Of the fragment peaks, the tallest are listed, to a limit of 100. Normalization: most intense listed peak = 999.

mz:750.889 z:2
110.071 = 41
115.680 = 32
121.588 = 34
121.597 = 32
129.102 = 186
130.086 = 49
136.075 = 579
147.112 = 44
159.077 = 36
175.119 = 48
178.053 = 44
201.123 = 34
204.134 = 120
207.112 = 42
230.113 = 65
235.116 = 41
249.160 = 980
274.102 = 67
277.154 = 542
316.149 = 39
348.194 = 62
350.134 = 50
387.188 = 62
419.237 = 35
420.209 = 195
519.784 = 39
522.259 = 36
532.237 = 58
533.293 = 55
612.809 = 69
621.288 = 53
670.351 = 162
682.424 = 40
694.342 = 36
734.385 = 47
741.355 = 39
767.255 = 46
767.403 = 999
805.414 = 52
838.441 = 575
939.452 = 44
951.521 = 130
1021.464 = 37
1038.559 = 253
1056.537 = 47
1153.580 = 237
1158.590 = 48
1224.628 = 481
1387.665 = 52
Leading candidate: IYADSIAPHLSEGK 0.99
Modified residues: none; Elemental formula: C67H105N17O22; Theoretical neutral mass: 1499.7620 Da; Backbone bonds with an ion: 12 of 13; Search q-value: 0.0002; Neutral mass: 1499.763 Da
Annotated peaks:
110.071 → H immonium
129.102 → y1-H2O+
130.086 → y1-NH3+
136.075 → Y immonium
147.112 → y1+
201.123 → internal-SI
204.134 → y2+
249.160 → a2+
274.102 → internal-ADS
277.154 → b2+
316.149 → y3-NH3+
348.194 → b3+
350.134 → internal-YAD
387.188 → internal-ADSI
419.237 → internal-IAPH
420.209 → y4+
519.784 → y10++
532.237 → b5-H2O+
533.293 → y5+
612.809 → y12++
670.351 → y6+
694.342 → y13++
767.403 → y7+
838.441 → y8+
951.521 → y9+
1038.559 → y10+
1153.580 → y11+
1224.628 → y12+
1387.665 → y13+

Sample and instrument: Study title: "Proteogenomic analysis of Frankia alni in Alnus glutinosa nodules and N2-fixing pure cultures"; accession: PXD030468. The origin of the sample is Frankia alni. Proteins were subjected to digestion with trypsin. The instrument in this experiment was Q Exactive HF.